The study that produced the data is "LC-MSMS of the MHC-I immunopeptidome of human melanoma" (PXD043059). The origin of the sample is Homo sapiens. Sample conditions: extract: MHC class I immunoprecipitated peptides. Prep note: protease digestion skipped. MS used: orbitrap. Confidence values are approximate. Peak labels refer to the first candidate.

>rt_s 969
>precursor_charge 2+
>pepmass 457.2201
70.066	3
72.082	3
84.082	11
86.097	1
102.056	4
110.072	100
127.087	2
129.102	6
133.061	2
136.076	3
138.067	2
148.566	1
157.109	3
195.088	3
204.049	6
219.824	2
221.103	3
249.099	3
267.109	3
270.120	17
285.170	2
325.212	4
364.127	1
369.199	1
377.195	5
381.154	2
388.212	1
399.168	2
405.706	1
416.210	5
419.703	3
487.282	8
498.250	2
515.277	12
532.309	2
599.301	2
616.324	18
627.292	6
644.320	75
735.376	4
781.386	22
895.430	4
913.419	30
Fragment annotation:
72.082: Imm-V
102.056: Imm-E
110.072: Imm-H
133.061: y(2)
195.088: HG internal
249.099: EH-H2O internal
267.109: EH internal
270.120: y(3)
285.170: b(2)
381.154: y(4)-H2O
388.212: a(3)
399.168: y(4)
416.210: b(3)
419.703: b(7)++
487.282: a(4)
498.250: b(4)-NH3
515.277: b(4)
616.324: a(5)
627.292: b(5)-NH3
644.320: b(5)
781.386: b(6)
Interpretation: RQMVEHGG - very high
PTMs: none
Mass error: +2.3 ppm
Share of listed intensity explained: 75%
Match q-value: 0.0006
Residues whose order the peaks leave open: R1-Q2